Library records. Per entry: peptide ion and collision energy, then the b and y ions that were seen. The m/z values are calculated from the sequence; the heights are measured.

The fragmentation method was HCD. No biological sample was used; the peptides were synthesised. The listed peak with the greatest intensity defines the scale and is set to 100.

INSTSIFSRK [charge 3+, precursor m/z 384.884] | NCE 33
147.113	23	y1
228.134	4	b2
269.161	5	y4^2+
303.214	3	y2
325.703	3	y5^2+
369.219	6	y6^2+
390.246	29	y3
419.743	4	y7^2+
463.259	5	y8^2+
520.280	12	y9^2+
537.314	100	y4
650.398	33	y5
737.430	63	y6
838.478	16	y7
925.510	6	y8

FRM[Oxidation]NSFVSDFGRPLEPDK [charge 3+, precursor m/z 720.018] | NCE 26
147.113	17	y1
262.140	2	y2
326.647	1	b5^2+
359.193	43	y3
400.181	1	b6^2+
449.716	2	b7^2+
529.785	34	y9^2+
550.745	3	b9^2+
587.299	2	y10^2+
630.815	8	y11^2+
652.287	2	b5
680.349	3	y12^2+
698.372	8	y6
730.841	10	b12^2+
779.367	2	b13^2+
799.356	8	b6
835.909	8	b14^2+
854.420	4	y15^2+
898.424	4	b7
900.430	100	b15^2+
911.495	4	y8
927.938	2	y16^2+
948.957	2	b16^2+
985.456	2	b8
1006.470	39	b17^2+
1058.563	3	y9
1100.483	18	b9
1173.590	3	y10
1260.622	8	y11

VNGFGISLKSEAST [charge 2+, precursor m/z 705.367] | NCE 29
120.066	36	y1
207.098	52	y2
214.119	78	b2
271.140	88	b3
278.135	5	y3
418.208	11	b4
468.256	3	y9^2+
475.230	7	b5
494.209	5	y5
566.803	4	b11^2+
570.301	7	y11^2+
588.314	9	b6
602.322	5	b12^2+
622.304	45	y6
675.346	6	b7
735.388	27	y7
822.420	100	y8
935.504	20	y9
992.526	79	y10
1003.557	5	b10
1132.600	13	b11
1139.594	17	y11
1196.616	41	y12
1203.637	25	b12
1290.669	4	b13
1310.659	7	y13

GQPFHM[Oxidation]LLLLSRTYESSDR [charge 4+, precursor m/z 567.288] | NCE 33
175.119	35	y1
186.087	68	b2
414.197	2	b7^2+
464.210	11	y4
470.739	2	b8^2+
550.752	32	y9^2+
593.253	3	y5
607.294	72	y10^2+
612.981	66	y15^3+
662.003	18	y16^3+
663.836	100	y11^2+
694.354	85	y17^3+
720.378	36	y12^2+
776.920	47	y13^2+
827.387	2	b7
850.438	35	y14^2+
857.364	7	y7
918.967	21	y15^2+
992.501	6	y16^2+

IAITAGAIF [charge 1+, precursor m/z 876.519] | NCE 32
185.128	57	b2
279.170	12	y2
298.213	28	b3
399.260	24	b4
470.297	14	b5
527.319	64	b6
598.356	100	b7
711.440	9	b8